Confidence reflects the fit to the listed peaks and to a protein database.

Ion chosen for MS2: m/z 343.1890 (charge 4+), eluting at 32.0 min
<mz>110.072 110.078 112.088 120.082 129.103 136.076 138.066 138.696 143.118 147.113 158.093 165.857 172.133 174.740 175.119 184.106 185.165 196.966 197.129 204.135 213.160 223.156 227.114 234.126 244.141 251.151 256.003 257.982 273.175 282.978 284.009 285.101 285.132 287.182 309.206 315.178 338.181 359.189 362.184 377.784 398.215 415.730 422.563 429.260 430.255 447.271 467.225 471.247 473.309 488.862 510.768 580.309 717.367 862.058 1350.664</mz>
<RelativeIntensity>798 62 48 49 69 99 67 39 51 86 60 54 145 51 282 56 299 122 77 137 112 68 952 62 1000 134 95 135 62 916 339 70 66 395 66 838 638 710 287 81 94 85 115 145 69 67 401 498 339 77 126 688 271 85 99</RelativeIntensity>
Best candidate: SRAPQLHLEYR [secure, 99%]
PTMs: none | Formula: C60H96N20O17 | Calculated monoisotopic mass: 1368.7262 Da | Intensity explained: 62% | Backbone bonds with an ion: 8 of 10 | Observed mass: 1368.727 Da
Matched peaks: 110.07 = imm(H); 112.09 = imm(R-NH3); 136.08 = imm(Y); 158.09 = b3^2+; 175.12 = y1; 223.16 = int. LH-CO; 227.11 = b2-NH3; 244.14 = b2; 251.15 = int. LH; 287.18 = a3; 315.18 = b3; 338.18 = y2; 359.19 = y5^2+; 415.73 = y6^2+; 467.23 = y3; 471.25 = y7-NH3^2+; 580.31 = y4; 717.37 = y5

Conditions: Origin (species): Homo sapiens. Peptides were generated by digestion with trypsin. Frag. method: HCD.